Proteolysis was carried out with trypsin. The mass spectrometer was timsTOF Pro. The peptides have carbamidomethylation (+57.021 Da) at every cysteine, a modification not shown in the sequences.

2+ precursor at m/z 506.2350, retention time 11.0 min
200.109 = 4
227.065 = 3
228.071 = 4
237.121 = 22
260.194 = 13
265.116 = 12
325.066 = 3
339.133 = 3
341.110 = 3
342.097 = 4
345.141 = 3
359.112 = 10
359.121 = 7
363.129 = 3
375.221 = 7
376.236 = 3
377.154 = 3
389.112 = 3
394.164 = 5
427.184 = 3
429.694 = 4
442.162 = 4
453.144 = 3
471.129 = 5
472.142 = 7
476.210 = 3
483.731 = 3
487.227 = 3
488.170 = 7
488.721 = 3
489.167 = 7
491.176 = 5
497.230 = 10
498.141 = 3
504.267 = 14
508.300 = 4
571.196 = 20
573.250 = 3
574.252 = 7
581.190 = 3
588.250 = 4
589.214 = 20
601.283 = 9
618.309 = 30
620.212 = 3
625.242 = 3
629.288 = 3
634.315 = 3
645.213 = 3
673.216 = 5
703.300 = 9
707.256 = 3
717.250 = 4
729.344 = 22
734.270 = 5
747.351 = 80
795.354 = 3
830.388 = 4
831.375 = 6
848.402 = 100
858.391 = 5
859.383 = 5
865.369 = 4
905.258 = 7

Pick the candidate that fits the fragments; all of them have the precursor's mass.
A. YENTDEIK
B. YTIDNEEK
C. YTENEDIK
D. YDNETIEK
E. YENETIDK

Choice C (YTENEDIK).

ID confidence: confident
Peak labels: y7 at 848.402, y6 at 747.351, y5 at 618.309, y6-H2O at 729.344, a2 at 237.121, y4 at 504.267, y2 at 260.194, b2 at 265.116, prec-H2O^2 at 497.230, y5-NH3 at 601.283, y3 at 375.221, int(NED) at 359.121, y7-NH3 at 831.375, b3 at 394.164, b4-NH3 at 491.176, b6-H2O at 734.270, y7-H2O at 830.388, b7 at 865.369, b5-NH3 at 620.212, int(NED-H2O) at 341.110, int(TEN) at 345.141